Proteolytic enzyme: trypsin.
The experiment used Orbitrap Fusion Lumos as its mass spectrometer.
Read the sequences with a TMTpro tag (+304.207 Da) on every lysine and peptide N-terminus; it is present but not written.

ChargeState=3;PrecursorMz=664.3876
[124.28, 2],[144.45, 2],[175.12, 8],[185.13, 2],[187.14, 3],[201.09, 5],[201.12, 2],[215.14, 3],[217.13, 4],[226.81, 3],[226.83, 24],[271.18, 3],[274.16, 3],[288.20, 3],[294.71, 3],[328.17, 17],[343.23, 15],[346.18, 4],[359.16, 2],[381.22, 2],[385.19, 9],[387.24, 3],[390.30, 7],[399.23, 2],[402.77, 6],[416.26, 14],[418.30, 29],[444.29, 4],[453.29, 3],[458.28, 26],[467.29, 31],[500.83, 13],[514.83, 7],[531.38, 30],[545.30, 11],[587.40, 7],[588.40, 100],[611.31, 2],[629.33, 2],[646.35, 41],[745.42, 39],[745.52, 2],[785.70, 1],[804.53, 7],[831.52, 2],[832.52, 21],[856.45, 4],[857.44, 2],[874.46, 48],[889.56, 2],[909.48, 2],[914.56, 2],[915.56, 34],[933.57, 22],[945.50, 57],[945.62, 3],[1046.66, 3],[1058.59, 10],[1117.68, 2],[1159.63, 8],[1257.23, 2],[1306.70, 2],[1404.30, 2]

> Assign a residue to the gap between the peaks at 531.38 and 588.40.
They sit 57.02 apart, and that matches glycine (G) (residue mass 57.02).

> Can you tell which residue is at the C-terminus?
Arginine, i.e. R.

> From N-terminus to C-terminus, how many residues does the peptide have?
15 residues long.

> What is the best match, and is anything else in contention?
{"ILGPFTLAEVTEQLR": "99%"}

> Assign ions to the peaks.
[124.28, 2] [none],[144.45, 2] [none],[175.12, 8] [y1+],[185.13, 2] [internal-LA],[187.14, 3] [internal-TL-CO],[201.09, 5] [internal-AE],[201.12, 2] [internal-VT],[215.14, 3] [internal-TL],[217.13, 4] [none],[226.81, 3] [none],[226.83, 24] [none],[271.18, 3] [y2-NH3+],[274.16, 3] [none],[288.20, 3] [y2+],[294.71, 3] [none],[328.17, 17] [internal-PFT-H2O],[343.23, 15] [none],[346.18, 4] [internal-PFT],[359.16, 2] [internal-TEQ],[381.22, 2] [none],[385.19, 9] [none],[387.24, 3] [none],[390.30, 7] [a1+],[399.23, 2] [y3-NH3+],[402.77, 6] [none],[416.26, 14] [y3+],[418.30, 29] [b1+],[444.29, 4] [none],[453.29, 3] [none],[458.28, 26] [none],[467.29, 31] [none],[500.83, 13] [none],[514.83, 7] [none],[531.38, 30] [b2+],[545.30, 11] [y4+],[587.40, 7] [none],[588.40, 100] [b3+],[611.31, 2] [none],[629.33, 2] [y5-NH3+],[646.35, 41] [y5+],[745.42, 39] [y6+],[745.52, 2] [none],[785.70, 1] [none],[804.53, 7] [a5+],[831.52, 2] [none],[832.52, 21] [b5+],[856.45, 4] [y7-H2O+],[857.44, 2] [none],[874.46, 48] [y7+],[889.56, 2] [none],[909.48, 2] [none],[914.56, 2] [none],[915.56, 34] [b6-H2O+],[933.57, 22] [b6+],[945.50, 57] [y8+],[945.62, 3] [none],[1046.66, 3] [b7+],[1058.59, 10] [y9+],[1117.68, 2] [none],[1159.63, 8] [y10+],[1257.23, 2] [none],[1306.70, 2] [y11+],[1404.30, 2] [none]

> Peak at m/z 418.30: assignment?
That's b1+ at m/z 418.30, in other words the first residue (I), charge 1+.